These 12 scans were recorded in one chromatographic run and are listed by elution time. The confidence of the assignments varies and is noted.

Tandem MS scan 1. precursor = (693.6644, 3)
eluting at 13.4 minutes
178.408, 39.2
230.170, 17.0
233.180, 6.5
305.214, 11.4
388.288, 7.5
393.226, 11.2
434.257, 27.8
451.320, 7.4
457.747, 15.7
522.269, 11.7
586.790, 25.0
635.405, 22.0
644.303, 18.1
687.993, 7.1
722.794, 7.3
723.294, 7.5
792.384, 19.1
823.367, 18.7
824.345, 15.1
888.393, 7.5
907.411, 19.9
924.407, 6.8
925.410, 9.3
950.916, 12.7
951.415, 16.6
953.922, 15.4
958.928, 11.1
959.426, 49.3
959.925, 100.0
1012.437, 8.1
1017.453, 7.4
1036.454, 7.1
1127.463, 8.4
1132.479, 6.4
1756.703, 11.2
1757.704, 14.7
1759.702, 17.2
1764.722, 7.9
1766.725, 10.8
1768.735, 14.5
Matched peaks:
305.21 → tag ion
434.26 → b1
451.32 → y1
457.75 → y5^2
522.27 → y6^2
586.79 → y7^2
635.41 → y3
644.30 → y8^2
687.99 → precursor-NH3^3
792.38 → b4
823.37 → y11^2
907.41 → b5
1036.45 → b6
Interpretation: (tmtpro)-EWGDDEEEQPSK(tmtpro) with a sodium ion in place of a proton (+21.982 Da); the site is not settled
Confidence in the match: 90%
Source protein: Spliceosome associated factor 3, U4/U6 recycling protein (SART3, Q15020)
Species: Homo sapiens

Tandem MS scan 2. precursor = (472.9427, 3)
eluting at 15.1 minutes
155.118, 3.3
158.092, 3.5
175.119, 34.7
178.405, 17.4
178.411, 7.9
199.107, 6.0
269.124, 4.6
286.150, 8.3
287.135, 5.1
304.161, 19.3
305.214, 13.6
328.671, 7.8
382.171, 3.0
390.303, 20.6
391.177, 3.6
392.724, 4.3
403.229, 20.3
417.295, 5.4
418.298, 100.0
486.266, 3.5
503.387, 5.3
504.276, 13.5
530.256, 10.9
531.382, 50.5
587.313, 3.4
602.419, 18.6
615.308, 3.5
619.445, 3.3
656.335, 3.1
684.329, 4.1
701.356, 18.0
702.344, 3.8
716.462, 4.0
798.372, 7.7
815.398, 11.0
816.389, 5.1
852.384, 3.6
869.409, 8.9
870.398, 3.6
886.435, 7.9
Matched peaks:
158.09 → y1-NH3
175.12 → y1
286.15 → y2-H2O
287.14 → y2-NH3
304.16 → y2
305.21 → tag ion
390.30 → a1
403.23 → y3
418.30 → b1
486.27 → y4-H2O
503.39 → a2
504.28 → y4
531.38 → b2
587.31 → y5
602.42 → b3
684.33 → y6-NH3
701.36 → y6
716.46 → b4
798.37 → y7-NH3
815.40 → y7
869.41 → y8-NH3
886.44 → y8
Interpretation: (tmtpro)-LIANNT(-h2o)TVER
Confidence in the match: 80%
Other contenders: (tmtpro)-LIANNTT(-h2o)VER (5%)
The doubt is over which residue is modified.
Source protein: Actin-like protein 6A (ACTL6A, O96019)
Species: Homo sapiens

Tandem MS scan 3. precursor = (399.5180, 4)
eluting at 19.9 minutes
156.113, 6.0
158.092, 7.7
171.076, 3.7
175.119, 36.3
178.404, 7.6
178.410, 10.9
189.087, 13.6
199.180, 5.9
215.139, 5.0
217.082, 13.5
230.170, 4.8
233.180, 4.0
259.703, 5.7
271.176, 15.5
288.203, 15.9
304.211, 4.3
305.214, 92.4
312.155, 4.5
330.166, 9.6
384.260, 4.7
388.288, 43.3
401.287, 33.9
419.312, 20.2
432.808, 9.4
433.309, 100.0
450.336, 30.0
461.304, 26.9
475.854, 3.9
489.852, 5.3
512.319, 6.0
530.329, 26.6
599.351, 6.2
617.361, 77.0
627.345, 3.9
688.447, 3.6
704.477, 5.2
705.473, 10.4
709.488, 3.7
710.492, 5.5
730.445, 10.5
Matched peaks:
158.09 → y1-NH3
175.12 → y1
189.09 → int(SE-CO)
217.08 → int(SE)
271.18 → y2-NH3
288.20 → y2
305.21 → tag ion
312.16 → int(LSE-H2O)
330.17 → int(LSE)
384.26 → y3-NH3
401.29 → y3
433.31 → b1
489.85 → b3^2
512.32 → y4-H2O
530.33 → y4
599.35 → y5-H2O
617.36 → y5
730.45 → y6
Interpretation: (tmtpro)-KK(tmtpro)LSELLR
Confidence in the match: 85%
Other contenders: K(tmtpro)K(tmtpro)LSELLR (10%)
The doubt is over which residue is modified.
Elemental formula: C60[13C]14H133N15[15N]4O18
Precursor error: +0.1 ppm
Source protein: Heat shock protein HSP 90-alpha (HSP90AA1, P07900)
Species: Homo sapiens

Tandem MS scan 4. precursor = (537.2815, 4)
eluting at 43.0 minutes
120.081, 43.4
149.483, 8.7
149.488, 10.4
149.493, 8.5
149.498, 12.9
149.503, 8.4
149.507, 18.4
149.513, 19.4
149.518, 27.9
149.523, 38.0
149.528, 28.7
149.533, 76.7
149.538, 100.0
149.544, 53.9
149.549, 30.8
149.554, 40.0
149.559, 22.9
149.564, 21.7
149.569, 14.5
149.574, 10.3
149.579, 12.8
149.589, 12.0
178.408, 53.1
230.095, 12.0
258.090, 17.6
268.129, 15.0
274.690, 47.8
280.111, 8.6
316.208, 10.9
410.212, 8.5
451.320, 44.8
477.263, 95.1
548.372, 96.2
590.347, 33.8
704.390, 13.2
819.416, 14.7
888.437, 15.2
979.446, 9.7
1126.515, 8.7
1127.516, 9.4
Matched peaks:
120.08 → F immonium
274.69 → y2^2
316.21 → y3-H2O^2
451.32 → y1
477.26 → b2
548.37 → y2
590.35 → b3
704.39 → b4
819.42 → b5
979.45 → b6
1126.52 → b7
1127.52 → b7 iso1
Interpretation: (tmtpro)-GDLNDC(cam)FIPC(cam)TPK(tmtpro) picked at isotope +1
Confidence in the match: 99%
Elemental formula: C81[13C]14H151N19[15N]4O28S2
Source protein: C-1-tetrahydrofolate synthase, cytoplasmic (MTHFD1, P11586)
Species: Homo sapiens

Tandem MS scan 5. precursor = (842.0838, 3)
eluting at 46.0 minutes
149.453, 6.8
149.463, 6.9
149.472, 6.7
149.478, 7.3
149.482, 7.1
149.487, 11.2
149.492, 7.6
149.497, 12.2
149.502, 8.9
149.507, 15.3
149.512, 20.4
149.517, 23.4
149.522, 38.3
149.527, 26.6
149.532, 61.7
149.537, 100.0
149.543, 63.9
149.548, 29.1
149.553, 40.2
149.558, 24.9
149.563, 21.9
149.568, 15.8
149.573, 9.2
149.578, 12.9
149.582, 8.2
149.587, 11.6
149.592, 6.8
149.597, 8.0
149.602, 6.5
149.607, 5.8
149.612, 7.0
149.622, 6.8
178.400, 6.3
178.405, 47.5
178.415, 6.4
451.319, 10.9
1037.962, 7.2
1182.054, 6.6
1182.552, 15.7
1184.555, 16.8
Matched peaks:
451.32 → y1
Interpretation: (tmtpro)-EGEAVSAGDALC(cam)EIETDK(tmtpro) plus a sodium ion in place of a proton (+21.982 Da), site not determined
Confidence in the match: 40%
Other contenders: none of these (60%)

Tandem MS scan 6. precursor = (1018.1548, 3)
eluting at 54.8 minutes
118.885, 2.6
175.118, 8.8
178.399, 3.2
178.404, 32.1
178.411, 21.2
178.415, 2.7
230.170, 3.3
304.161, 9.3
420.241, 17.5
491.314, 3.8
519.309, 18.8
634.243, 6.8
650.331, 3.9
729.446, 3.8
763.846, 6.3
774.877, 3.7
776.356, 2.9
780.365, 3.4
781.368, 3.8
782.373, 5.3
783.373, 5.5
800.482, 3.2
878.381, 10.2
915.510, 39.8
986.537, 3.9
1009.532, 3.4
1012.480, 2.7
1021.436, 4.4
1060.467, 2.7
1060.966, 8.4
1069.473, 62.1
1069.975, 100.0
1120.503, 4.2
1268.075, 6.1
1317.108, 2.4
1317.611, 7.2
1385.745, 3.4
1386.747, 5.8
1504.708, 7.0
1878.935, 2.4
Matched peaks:
175.12 → y1
304.16 → y2
420.24 → b1
491.31 → a2
519.31 → b2
634.24 → int(PGLDND(na))
729.45 → b4
800.48 → b5
878.38 → y17^2
915.51 → b6
1012.48 → precursor-NH3^3
1021.44 → y10
1060.47 → y21-H2O^2
1060.97 → y21-NH3^2
1069.47 → y21^2
1069.98 → y21^2 iso1
1120.50 → y11
1317.11 → y26^2
1317.61 → y26^2 iso1
1504.71 → y15
Interpretation: (tmtpro)-DVPLADPGLDNDVGVEVGGSGGC(cam)LEER plus a sodium ion in place of a proton (+21.982 Da), site not determined
Confidence in the match: 40%
Other contenders: none of these (60%)

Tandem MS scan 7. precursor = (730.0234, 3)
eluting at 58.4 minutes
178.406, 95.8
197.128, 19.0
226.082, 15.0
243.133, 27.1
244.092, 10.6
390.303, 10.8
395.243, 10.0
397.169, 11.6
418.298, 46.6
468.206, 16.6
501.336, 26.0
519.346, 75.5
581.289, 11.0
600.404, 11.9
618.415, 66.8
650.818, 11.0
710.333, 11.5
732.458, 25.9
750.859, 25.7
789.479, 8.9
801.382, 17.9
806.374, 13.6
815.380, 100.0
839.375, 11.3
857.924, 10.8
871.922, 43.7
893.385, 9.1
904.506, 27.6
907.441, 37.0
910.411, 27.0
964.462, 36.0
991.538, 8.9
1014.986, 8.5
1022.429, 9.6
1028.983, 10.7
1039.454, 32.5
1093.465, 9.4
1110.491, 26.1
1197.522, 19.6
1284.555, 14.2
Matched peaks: no assignments
Interpretation: no confident match

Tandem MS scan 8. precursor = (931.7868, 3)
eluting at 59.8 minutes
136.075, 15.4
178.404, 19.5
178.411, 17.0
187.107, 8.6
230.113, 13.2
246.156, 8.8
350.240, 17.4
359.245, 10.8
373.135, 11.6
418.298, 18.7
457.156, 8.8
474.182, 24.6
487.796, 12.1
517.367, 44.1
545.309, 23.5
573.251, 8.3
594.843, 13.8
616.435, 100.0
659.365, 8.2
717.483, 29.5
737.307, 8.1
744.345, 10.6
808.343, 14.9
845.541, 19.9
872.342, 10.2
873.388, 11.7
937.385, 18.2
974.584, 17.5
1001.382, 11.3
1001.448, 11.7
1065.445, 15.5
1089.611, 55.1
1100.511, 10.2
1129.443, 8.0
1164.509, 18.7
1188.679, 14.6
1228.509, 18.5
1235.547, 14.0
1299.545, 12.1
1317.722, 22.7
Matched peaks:
136.08 → Y immonium
230.11 → int(TQ)
246.16 → y2
373.14 → int(QED)
418.30 → b1
474.18 → int(TQED)
517.37 → b2
616.44 → b3
717.48 → b4
737.31 → y6-CH4SO
808.34 → y7-CH4SO
845.54 → b5
872.34 → y7
937.39 → y8-CH4SO
974.58 → b6
1001.38 → y8
1065.45 → y9-CH4SO
1089.61 → b7
1129.44 → y9
1188.68 → b8
1228.51 → y10-CH4SO
1299.55 → y11-CH4SO
1317.72 → b9
Interpretation: (tmtpro)-LVVTQEDVELAYQEAMM(diox)NM(ox)AR
Confidence in the match: 30%
Other contenders: (tmtpro)-LVVTQEDVELAYQEAM(diox)M(ox)NMAR (30%); (tmtpro)-LVVTQEDVELAYQEAM(diox)MNM(ox)AR (30%)
The doubt is over which residue is modified.
Source protein: Selenide, water dikinase 1 (SEPHS1, P49903)
Species: Homo sapiens

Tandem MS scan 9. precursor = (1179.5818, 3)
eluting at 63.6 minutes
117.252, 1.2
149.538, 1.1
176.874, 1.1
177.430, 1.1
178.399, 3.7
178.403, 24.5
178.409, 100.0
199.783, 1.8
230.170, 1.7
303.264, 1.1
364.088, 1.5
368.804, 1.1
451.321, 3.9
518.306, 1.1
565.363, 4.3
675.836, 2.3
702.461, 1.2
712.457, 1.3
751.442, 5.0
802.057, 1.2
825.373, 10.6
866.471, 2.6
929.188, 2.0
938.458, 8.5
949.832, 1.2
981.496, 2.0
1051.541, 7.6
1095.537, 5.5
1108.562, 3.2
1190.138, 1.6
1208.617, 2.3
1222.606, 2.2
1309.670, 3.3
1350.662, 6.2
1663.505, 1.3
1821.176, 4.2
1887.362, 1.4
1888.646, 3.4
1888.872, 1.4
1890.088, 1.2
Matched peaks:
451.32 → y1
565.36 → y2
751.44 → y3
825.37 → b5
866.47 → y4
938.46 → b6
981.50 → y5
1051.54 → b7
1095.54 → y6
1108.56 → b8
1208.62 → y7
1222.61 → b9
1309.67 → y8
1350.66 → b10
Interpretation: (tmtpro)-SAC(cam)SDLLGNQPSSFSGSNLTLNDDWNK(tmtpro) picked at isotope +1
Confidence in the match: 98%
Elemental formula: C138[13C]14H237N37[15N]4O53S
Source protein: Synaptojanin-1 (SYNJ1, O43426)
Species: Homo sapiens

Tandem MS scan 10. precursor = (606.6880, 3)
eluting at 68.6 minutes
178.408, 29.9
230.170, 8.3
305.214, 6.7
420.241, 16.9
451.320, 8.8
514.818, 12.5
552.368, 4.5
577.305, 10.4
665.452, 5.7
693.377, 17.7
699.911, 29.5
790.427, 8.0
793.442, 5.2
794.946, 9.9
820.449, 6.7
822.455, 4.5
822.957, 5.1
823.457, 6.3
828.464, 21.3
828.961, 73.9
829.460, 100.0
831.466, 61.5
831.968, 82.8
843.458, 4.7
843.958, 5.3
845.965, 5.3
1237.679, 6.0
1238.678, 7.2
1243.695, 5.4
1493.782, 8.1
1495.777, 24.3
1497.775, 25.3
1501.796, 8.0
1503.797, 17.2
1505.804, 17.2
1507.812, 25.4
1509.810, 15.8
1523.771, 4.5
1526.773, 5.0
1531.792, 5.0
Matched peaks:
305.21 → tag ion
420.24 → b1
451.32 → y1
514.82 → y6^2
552.37 → y2
665.45 → y3
699.91 → y9^2
790.43 → b4
Interpretation: (tmtpro)-DLQEVIELTK(tmtpro), carrying a sodium ion in place of a proton (+21.982 Da) at an undetermined site
Confidence in the match: 40%
Other contenders: none of these (60%)

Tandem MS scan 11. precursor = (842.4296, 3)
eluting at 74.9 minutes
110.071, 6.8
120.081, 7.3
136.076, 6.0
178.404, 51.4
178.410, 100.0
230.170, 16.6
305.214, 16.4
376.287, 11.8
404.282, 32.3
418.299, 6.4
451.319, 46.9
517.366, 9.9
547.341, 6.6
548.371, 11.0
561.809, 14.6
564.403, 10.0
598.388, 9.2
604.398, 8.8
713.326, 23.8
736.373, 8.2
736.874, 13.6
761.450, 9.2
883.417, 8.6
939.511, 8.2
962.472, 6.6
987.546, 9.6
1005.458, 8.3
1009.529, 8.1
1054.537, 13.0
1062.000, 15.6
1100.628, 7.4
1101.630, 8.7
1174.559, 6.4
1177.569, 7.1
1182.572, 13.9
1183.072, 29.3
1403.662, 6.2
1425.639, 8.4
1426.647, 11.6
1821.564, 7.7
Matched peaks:
120.08 → F immonium
136.08 → Y immonium
305.21 → tag ion
376.29 → a1
404.28 → b1
451.32 → y1
517.37 → b2
598.39 → y2
604.40 → b3
736.37 → y9^2
736.87 → y9^2 iso1
761.45 → y3
939.51 → b6
987.55 → y5
1054.54 → b7
1100.63 → y6
1101.63 → y6 iso1
1425.64 → b10
1426.65 → b10 iso1
Interpretation: (tmtpro)-VISYGDDYADLPEYFK(tmtpro) + a sodium ion in place of a proton (+21.982 Da) (site open)
Confidence in the match: 90%
Source protein: Protein FAM118B (FAM118B, Q9BPY3)
Species: Homo sapiens

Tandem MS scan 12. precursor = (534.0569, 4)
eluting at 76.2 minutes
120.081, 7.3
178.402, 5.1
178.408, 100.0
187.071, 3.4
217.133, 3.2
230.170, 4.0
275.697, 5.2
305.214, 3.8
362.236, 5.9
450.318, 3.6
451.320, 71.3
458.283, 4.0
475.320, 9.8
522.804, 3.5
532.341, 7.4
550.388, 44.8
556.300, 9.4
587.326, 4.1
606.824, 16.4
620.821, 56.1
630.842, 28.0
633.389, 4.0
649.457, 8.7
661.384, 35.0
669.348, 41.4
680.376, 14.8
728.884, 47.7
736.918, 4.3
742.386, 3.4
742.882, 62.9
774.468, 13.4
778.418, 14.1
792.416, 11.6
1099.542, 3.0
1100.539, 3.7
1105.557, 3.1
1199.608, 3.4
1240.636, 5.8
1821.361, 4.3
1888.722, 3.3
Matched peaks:
120.08 → F immonium
275.70 → y2^2
305.21 → tag ion
362.24 → b1
451.32 → y1
475.32 → b2
532.34 → b3
550.39 → y2
587.33 → y7^2
630.84 → y8^2
633.39 → a4
649.46 → y3
661.38 → b4
680.38 → y9^2
736.92 → y10^2
774.47 → b5
1240.64 → b9
Interpretation: (tmtpro)-GIGELVSEEPFVVK(tmtpro) with a sodium ion in place of a proton (+21.982 Da) (unlocalised)
Confidence in the match: 90%
Source protein: Exonuclease 3'-5' domain-containing protein 2 (EXD2, Q9NVH0)
Species: Homo sapiens

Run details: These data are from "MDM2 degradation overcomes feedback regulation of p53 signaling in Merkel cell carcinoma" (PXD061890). Biological source: Homo sapiens. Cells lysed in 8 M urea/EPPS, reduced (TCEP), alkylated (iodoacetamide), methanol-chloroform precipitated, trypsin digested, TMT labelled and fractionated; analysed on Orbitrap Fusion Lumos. The protease here was trypsin. The instrument was Orbitrap Fusion Lumos, and the fragmentation method was HCD.